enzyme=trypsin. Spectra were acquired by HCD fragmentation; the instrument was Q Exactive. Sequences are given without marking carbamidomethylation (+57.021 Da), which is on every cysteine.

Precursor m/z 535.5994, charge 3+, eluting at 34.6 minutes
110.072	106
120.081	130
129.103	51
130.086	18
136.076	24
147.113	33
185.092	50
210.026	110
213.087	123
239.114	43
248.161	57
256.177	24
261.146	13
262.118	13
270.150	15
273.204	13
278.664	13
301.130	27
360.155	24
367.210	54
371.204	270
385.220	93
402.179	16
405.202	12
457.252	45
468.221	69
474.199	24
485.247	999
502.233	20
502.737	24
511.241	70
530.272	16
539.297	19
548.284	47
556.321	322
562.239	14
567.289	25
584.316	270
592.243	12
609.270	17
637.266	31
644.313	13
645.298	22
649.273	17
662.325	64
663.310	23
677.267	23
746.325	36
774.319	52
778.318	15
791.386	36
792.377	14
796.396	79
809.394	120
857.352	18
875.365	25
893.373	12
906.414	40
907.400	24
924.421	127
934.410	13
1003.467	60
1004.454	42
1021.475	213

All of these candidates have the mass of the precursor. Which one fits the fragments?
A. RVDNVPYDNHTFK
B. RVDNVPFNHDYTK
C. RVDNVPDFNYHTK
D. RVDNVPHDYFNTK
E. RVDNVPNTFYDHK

Answer: C
How many b and y ions does each candidate match? 8 for A, 10 for B, 15 for C, 9 for D and 8 for E.

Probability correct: 99%
Fragment ions:
110.07	H immonium
120.08	F immonium
129.10	y1-18
130.09	y1-17
136.08	Y immonium
147.11	y1
185.09	int. PD-28
213.09	int. PD
239.11	int. HT
248.16	y2
256.18	b2
262.12	int. FN
301.13	int. YH
360.16	int. PDF
367.21	y3-18
371.20	b3
385.22	y3
402.18	int. YHT
405.20	y6(2+)
457.25	a4
468.22	b4-17
474.20	int. PDFN
485.25	b4
502.23	y8-18(2+)
502.74	y8-18(2+)+i
511.24	y8(2+)
530.27	y4-18
548.28	y4
556.32	a5
562.24	int. FNYH
567.29	b5-17
584.32	b5
637.27	int. PDFNY
644.31	y5-18
645.30	y5-17
662.33	y5
774.32	int. PDFNYH
791.39	y6-18
796.40	b7
809.39	y6
906.41	y7-18
907.40	y7-17
924.42	y7
1003.47	y8-18
1004.45	y8-17
1021.48	y8